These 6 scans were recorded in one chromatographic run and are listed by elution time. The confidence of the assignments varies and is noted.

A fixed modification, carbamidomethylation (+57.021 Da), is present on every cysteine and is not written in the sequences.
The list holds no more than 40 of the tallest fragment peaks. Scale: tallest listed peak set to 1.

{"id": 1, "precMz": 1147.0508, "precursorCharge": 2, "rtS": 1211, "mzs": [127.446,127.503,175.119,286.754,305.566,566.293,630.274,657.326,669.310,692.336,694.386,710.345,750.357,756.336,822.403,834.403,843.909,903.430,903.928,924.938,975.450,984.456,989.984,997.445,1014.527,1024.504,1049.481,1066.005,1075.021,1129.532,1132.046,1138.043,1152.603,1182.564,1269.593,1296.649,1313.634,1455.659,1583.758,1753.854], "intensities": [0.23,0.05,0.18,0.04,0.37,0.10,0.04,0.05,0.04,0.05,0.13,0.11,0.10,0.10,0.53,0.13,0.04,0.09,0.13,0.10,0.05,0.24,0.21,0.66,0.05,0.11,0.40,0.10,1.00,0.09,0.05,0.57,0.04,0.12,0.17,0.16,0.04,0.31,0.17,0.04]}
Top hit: GSP(ox)GPQGIKGESGKP(ox)GASGHNGER (prob. 40%)
Measured neutral mass: 2292.087 Da
Fragment matches: 175.12 = y1; 566.29 = int P(ox)GPQGI; 669.31 = y6; 692.34 = b8-H2O; 710.35 = b8; 756.34 = y7; 989.98 = y20^2+; 997.45 = y10; 1024.50 = b11; 1066.01 = y22-H2O^2+; 1075.02 = y22^2+; 1138.04 = precursor-H2O^2+; 1182.56 = y12; 1269.59 = y13; 1296.65 = b14; 1455.66 = y15; 1583.76 = y16; 1753.85 = y18

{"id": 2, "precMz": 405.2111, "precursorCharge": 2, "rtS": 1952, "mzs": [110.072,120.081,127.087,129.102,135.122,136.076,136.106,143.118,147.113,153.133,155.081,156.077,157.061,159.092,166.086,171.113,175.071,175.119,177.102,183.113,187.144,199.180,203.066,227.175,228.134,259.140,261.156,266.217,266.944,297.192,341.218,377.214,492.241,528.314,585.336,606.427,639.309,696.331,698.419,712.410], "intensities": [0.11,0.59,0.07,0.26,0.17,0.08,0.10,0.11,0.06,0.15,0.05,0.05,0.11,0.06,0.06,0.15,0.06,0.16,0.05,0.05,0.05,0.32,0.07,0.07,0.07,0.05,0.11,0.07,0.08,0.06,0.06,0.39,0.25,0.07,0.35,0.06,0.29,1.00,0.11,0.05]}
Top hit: IGFDTTR (prob. 99%)
Mass error: -0.3 ppm
Matched intensity: 49%
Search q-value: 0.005
Measured neutral mass: 808.408 Da
Fragment matches: 120.08 = Imm-F; 143.12 = a2; 171.11 = b2; 175.12 = y1; 259.14 = y2-NH3; 377.21 = y3; 492.24 = y4; 639.31 = y5; 696.33 = y6

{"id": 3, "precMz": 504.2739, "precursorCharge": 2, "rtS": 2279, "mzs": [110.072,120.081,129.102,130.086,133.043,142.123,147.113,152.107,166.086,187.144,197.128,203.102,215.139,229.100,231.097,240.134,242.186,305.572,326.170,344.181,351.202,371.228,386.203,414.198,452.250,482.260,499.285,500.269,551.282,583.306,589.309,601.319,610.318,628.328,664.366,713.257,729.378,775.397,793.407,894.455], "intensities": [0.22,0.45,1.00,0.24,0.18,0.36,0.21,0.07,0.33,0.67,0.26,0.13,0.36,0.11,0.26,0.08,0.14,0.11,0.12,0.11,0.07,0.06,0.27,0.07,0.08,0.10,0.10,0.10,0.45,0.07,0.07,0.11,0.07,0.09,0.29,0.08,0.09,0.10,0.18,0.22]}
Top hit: ITEIKEGAF (prob. 99%)
Mass error: -0.3 ppm
Matched intensity: 56%
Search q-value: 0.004
Measured neutral mass: 1006.533 Da
Fragment matches: 120.08 = Imm-F; 166.09 = y1; 187.14 = a2; 197.13 = b2-H2O; 203.10 = int TE-CO; 215.14 = b2; 231.10 = int TE; 242.19 = int IK; 326.17 = b3-H2O; 344.18 = b3; 371.23 = int EIK; 386.20 = int KEGA; 500.27 = int EIKE; 551.28 = y5; 664.37 = y6; 775.40 = y7-H2O; 793.41 = y7; 894.46 = y8

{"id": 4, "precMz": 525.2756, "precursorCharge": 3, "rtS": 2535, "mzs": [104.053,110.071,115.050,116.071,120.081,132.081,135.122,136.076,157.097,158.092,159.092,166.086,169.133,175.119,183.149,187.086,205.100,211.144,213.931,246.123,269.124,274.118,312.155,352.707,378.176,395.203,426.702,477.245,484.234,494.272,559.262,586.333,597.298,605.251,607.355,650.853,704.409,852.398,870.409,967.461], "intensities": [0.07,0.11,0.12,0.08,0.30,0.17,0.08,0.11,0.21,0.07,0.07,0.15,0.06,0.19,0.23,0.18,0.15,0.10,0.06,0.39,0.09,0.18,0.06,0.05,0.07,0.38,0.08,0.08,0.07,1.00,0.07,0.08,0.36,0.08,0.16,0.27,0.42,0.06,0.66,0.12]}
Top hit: SWERPVDPIVGYR (prob. 99%)
Mass error: +0.1 ppm
Matched intensity: 72%
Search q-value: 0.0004
Measured neutral mass: 1572.805 Da
Fragment matches: 136.08 = Imm-Y; 157.10 = int VG; 158.09 = y1-NH3; 159.09 = Imm-W; 175.12 = y1; 183.15 = int PI-CO; 211.14 = int PI; 246.12 = a2; 274.12 = b2; 312.16 = int PVD; 352.71 = y6^2+; 378.18 = y3-NH3; 395.20 = y3; 426.70 = b7-H2O^2+; 477.25 = y4-NH3; 484.23 = b8^2+; 494.27 = y4; 559.26 = b4; 586.33 = y10^2+; 607.36 = y5; 650.85 = y11^2+; 704.41 = y6; 852.40 = b7-H2O; 870.41 = b7; 967.46 = b8

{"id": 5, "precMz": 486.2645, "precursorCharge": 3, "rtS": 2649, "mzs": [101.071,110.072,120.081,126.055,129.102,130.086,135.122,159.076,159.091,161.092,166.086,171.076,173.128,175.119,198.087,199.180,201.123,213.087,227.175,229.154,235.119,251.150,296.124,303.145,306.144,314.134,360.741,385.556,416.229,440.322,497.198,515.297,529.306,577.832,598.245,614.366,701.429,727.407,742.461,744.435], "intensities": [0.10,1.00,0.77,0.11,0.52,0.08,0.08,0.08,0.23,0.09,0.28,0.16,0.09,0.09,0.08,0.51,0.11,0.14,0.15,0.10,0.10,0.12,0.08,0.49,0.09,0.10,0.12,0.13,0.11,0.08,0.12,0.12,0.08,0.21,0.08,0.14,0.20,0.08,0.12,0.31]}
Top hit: QSSPDTVKVVIHF (prob. 99%)
Mass error: -0.3 ppm
Matched intensity: 57%
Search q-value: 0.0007
Measured neutral mass: 1455.772 Da
Fragment matches: 101.07 = a1; 110.07 = Imm-H; 120.08 = Imm-F; 166.09 = y1; 173.13 = int TV-CO; 198.09 = b2-H2O; 201.12 = int TV; 213.09 = int PD; 251.15 = int IH; 296.12 = int PDT-H2O; 303.15 = y2; 314.13 = int PDT; 385.56 = y10^3+; 416.23 = y3; 440.32 = int KVVI; 497.20 = b5-H2O; 515.30 = y4; 529.31 = y9^2+; 598.25 = b6-H2O; 614.37 = y5; 742.46 = y6

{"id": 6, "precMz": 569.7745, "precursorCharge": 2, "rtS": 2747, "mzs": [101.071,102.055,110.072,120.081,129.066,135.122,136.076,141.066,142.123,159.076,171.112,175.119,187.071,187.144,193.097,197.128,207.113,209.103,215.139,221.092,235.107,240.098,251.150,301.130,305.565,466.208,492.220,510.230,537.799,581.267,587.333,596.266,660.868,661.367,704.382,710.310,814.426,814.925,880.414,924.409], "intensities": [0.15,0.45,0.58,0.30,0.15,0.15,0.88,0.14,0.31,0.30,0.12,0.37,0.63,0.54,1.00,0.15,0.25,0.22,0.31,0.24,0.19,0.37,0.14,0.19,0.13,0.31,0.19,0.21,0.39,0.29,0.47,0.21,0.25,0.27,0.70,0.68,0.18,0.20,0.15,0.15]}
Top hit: no confident match
Measured neutral mass: 1137.534 Da

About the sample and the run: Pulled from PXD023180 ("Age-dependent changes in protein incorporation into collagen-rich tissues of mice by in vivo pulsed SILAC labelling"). Sampled organism(s): Mus musculus. Bone/cartilage: DTT/IAA, 4 M GuHCl, trypsin; plasma and cryomilled skin: urea/SDS extraction, methanol/chloroform precipitation, trypsin; C18 SPE. Nano-LC (50 cm EASY-Spray, 60 min gradient) on Orbitrap Fusion Lumos or Q Exactive HF. Experimental condition: treatment: pulsed SILAC heavy lysine diet. The proteins underwent trypsin digestion. MS/MS fragmentation: HCD.